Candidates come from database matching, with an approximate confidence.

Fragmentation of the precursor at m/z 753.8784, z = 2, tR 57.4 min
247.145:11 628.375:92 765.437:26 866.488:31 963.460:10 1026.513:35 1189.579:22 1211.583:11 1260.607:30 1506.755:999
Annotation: parent = 1506.755 | y6 = 628.375 | y9 = 1026.513 | y8 = 866.488 | y11 = 1260.607 | y7 = 765.437 | y10 = 1189.579 | b2 = 247.145
Candidates:
#1 VFAYC[+57.0215]THPVLSGR - 99%
PTMs: carbamidomethylation on C5
Elemental formula: C68H103N19O18S
Theoretical neutral mass: 1505.7449 Da
Explained intensity: 98%
Bonds covered: 6 of 12
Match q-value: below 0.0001
Observed mass: 1505.742 Da

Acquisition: Sample origin: Pseudomonas fluorescens. Conditions of this sample: material: cells; medium: BHI broth; time: 24 h growth; extract: whole-cell lysate, tryptic digest. Protease for the digest: trypsin. The mass spectrometer was TripleTOF 6600.